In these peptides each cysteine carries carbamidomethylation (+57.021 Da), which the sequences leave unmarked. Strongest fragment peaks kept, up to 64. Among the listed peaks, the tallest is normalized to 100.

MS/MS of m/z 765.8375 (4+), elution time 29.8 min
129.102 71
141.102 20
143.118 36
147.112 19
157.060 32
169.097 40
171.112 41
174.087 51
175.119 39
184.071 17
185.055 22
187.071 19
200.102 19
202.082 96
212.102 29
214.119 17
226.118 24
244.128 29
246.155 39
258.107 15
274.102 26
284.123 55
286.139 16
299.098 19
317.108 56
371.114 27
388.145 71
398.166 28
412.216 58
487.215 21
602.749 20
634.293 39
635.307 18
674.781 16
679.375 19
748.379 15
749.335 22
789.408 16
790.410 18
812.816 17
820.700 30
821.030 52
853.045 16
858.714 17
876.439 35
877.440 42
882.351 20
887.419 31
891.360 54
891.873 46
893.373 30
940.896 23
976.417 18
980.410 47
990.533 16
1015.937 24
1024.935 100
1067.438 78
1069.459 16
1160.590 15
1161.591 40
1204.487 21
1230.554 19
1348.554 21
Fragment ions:
141.102: internal-PA-CO
143.118: internal-AV-CO
169.097: internal-PA
171.112: internal-AV
174.087: a2
175.119: y1
184.071: b2-H2O
185.055: b2-NH3
187.071: internal-DA
202.082: b2
212.102: internal-NP
214.119: internal-VN
244.128: internal-DK
246.155: y2
258.107: internal-QE
274.102: internal-SDA
284.123: internal-PAD
286.139: internal-DAV
299.098: b3-H2O
317.108: b3
371.114: b4-NH3
388.145: b4
398.166: internal-NPAD
412.216: internal-PADK
487.215: b5
602.749: y11++
634.293: y5
674.781: y13++
820.700: y25+++
821.030: y25+++ 13C
858.714: y26+++
882.351: y18-H2O++
891.360: y18++
893.373: y8
940.896: y19++
976.417: y20++
980.410: y9
1015.937: y21-H2O++
1024.935: y21++
1067.438: y10
1204.487: y11
1230.554: y25++
1348.554: y13
Top candidate: NSDAVNPADKPAVGTSGMGSHSSGSDMQEAR
Probability correct: 99%
Modified residues: none
Elemental formula: C120H194N40O50S2
Theoretical neutral mass: 3059.3309 Da
Mass error: -3.3 ppm
Bonds covered: 17 of 30
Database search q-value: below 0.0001
Measured neutral mass: 3059.321 Da

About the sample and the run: Taxon: Mus musculus. Lysis in urea/thiourea/SDS buffer, DTT reduction, IAM alkylation, trypsin digestion; high-pH reversed-phase fractionation into five fractions; Ultimate 3000 nanoLC with Q Exactive HF data-dependent MS/MS. Sample details: material: male germ cells; fraction: fraction 1. Cleaved with trypsin. Instrument: Q Exactive HF; fragmentation: HCD.